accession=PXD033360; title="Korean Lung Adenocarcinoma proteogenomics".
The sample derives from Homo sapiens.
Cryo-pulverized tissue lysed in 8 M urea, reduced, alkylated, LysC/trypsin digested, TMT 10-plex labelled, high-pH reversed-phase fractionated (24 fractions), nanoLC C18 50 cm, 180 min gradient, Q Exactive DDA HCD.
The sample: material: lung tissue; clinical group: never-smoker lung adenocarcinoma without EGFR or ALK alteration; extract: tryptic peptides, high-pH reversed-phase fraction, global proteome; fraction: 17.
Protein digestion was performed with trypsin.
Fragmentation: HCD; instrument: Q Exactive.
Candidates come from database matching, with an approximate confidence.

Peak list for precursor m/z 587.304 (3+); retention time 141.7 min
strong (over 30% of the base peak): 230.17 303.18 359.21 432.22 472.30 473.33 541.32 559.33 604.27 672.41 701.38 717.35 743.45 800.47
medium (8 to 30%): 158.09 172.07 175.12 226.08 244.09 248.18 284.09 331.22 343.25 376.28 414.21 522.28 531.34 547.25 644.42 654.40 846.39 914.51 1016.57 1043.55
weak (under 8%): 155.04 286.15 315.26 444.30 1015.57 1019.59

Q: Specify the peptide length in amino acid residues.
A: The peptide has 15 residues.

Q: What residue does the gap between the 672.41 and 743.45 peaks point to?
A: Difference 71.04, in line with alanine (A) (residue mass 71.04).

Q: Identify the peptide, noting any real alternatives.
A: (+229.16)-ELSLAGNELGDEGAR (confident)

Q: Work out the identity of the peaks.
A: 158.09 [y1-NH3] | 172.07 [int(GN)] | 175.12 [y1] | 226.08 [int(NE-H2O)] | 230.17 [whole tag] | 244.09 [int(NE)] | 286.15 [y3-NH3] | 303.18 [y3] | 331.22 [a1] | 359.21 [b1] | 414.21 [y4-H2O] | 432.22 [y4] | 444.30 [a2] | 472.30 [b2] | 531.34 [a3] | 541.32 [b3-H2O] | 547.25 [y5] | 559.33 [b3] | 604.27 [y6] | 644.42 [a4] | 654.40 [b4-H2O] | 672.41 [b4] | 717.35 [y7] | 743.45 [b5] | 800.47 [b6] | 846.39 [y8] | 914.51 [b7] | 1043.55 [b8]

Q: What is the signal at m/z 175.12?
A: m/z: 175.12 | Ion: y1 | Description: the last residue (R), charge 1+

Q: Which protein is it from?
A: Ribonuclease inhibitor (RNH1, P13489), residues 288 to 302.

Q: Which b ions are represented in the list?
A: b1, b2, b3, b4, b5, b6, b7 and b8.

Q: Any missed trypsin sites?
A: None present.